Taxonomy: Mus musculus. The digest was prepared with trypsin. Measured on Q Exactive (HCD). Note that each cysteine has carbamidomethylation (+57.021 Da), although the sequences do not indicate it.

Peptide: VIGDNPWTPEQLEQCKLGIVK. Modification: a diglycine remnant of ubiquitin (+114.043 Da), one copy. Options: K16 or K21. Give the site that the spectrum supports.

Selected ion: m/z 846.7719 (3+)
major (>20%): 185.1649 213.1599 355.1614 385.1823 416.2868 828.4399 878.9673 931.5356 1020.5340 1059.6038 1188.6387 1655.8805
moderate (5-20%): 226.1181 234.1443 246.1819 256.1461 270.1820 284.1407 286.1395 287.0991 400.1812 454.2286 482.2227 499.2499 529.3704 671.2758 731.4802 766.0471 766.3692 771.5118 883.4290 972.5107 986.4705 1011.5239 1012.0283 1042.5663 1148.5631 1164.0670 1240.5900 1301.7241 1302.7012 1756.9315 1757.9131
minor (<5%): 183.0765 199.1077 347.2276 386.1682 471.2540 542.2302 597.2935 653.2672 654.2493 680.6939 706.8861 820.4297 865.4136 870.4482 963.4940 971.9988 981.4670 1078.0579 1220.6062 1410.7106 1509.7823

The fragment evidence, y_2 at 246.1819, y_4 at 416.2868 and y_5 at 529.3704, agrees with K16 but not with K21. Localized to K16: VIGDNPWTPEQLEQCK(gg)LGIVK.

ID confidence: confident
Annotated peaks: 185.1649 [a_2], 199.1077 [internal TP], 213.1599 [b_2], 246.1819 [y_2], 256.1461 [internal PW-CO], 270.1820 [b_3], 284.1407 [internal PW], 286.1395 [internal IGD], 287.0991 [internal GDN], 355.1614 [internal PEQ], 400.1812 [internal IGDN], 416.2868 [y_4], 471.2540 [a_5], 482.2227 [b_5-NH3], 499.2499 [b_5], 529.3704 [y_5], 706.8861 [y_11-NH3++], 771.5118 [y_6], 828.4399 [y_13++], 865.4136 [b_8-H2O], 870.4482 [y_14-NH3++], 878.9673 [y_14++], 883.4290 [b_8], 931.5356 [y_7], 963.4940 [y_15-NH3++], 971.9988 [y_15++], 1011.5239 [y_16-H2O++], 1012.0283 [y_16-NH3++], 1020.5340 [y_16++], 1042.5663 [y_8-NH3], 1059.6038 [y_8], 1188.6387 [y_9], 1301.7241 [y_10], 1655.8805 [y_13], 1756.9315 [y_14]